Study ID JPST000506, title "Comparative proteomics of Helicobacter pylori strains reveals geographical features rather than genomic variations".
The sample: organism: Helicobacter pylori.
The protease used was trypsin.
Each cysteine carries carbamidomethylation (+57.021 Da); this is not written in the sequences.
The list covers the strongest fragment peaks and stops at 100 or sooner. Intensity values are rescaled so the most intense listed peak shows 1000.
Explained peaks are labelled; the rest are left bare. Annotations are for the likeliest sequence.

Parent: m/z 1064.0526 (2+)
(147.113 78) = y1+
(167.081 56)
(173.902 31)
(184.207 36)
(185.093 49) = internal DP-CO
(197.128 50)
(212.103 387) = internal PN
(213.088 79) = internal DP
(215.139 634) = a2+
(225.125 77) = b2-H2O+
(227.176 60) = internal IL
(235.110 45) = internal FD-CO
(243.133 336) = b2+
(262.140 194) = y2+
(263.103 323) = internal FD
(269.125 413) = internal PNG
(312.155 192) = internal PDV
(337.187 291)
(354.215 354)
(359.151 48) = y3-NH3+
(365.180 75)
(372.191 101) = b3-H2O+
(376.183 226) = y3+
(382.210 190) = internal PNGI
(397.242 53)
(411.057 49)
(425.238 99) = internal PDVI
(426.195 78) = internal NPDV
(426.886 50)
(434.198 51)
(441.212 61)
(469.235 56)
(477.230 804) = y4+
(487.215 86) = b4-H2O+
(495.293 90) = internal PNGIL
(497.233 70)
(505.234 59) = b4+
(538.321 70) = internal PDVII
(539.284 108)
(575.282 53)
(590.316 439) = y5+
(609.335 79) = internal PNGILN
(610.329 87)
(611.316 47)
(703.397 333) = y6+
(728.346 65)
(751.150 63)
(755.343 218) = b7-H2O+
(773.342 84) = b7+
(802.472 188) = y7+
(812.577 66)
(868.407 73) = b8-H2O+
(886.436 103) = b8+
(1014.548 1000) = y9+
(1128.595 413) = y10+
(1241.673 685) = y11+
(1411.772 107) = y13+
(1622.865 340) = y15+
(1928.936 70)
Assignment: ELFDPNGILNPDVIITNDK, 0.50; or ELFDPNGLLNPDVIITNDK, 0.50
Measured neutral mass: 2126.091 Da